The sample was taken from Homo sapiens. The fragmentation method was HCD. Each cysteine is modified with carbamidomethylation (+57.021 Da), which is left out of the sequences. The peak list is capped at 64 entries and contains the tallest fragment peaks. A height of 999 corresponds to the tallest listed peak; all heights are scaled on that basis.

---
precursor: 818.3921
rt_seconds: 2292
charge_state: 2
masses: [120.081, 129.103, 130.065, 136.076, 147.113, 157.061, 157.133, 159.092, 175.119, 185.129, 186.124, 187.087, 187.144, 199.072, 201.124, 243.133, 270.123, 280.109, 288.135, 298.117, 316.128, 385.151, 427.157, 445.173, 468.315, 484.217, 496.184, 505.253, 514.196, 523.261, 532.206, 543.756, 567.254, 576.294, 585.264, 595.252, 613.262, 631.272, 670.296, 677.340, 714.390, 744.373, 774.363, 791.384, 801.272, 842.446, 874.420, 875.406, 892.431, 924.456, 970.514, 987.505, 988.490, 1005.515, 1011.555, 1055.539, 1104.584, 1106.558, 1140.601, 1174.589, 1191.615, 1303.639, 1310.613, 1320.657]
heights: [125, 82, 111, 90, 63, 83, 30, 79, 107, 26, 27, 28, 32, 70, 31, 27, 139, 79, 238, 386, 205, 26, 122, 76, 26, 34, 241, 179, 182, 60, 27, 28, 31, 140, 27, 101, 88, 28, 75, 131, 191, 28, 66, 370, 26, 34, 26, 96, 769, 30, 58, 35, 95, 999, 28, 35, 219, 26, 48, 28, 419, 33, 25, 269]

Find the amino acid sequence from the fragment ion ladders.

Precursor m/z 818.3921 at 2+ works out to 1634.770 Da neutral mass.

y fragments, read from the C-terminus, starting with one water and one proton (19.018):
y1 175.119: +156.101 = R
y? 505.253: +330.134 = a gap, left open
y? 576.294: +71.041 = A
y? 677.340: +101.046 = T
y? 791.384: +114.044 = N
y? 892.431: +101.047 = T
y? 1005.515: +113.084 = L/I
y? 1104.584: +99.069 = V
y? 1191.615: +87.031 = S
y? 1320.657: +129.042 = E
End of the y ladder to MH+: 315.12 = possibly E + W

The b-ion series, read from the N-terminus, with a start of 1.007 (one proton):
b2 316.128: +315.121 = possibly E + W
b3 445.173: +129.045 = E
b4 532.206: +87.033 = S
b5 631.272: +99.066 = V

Sequence with mass gaps: {315.121}ESVLTNTA{330.134}R. Each L may be isoleucine.

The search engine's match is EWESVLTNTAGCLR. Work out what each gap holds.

The gap of 315.121 is EW, calculated 315.122.
The gap of 330.134 is GC[+57.0215]L, calculated 330.136.
Peptide mass: 1634.772 Da (calculated).

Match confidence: firm, 99%
Identified fragments: y1 at 175.119, y4 at 505.253, y5 at 576.294, y6 at 677.340, y7 at 791.384, y8 at 892.431, y9 at 1005.515, y10 at 1104.584, y11 at 1191.615, y12 at 1320.657, b2 at 316.128, b3 at 445.173, b4 at 532.206, b5 at 631.272, y7-NH3 at 774.363, y8-H2O at 874.420, y8-NH3 at 875.406, y9-H2O at 987.505, y9-NH3 at 988.490, y11-NH3 at 1174.589, y12-NH3 at 1303.639, b2-H2O at 298.117, b3-H2O at 427.157, b4-H2O at 514.196, b5-H2O at 613.262, a2 at 288.135, immonium W at 159.092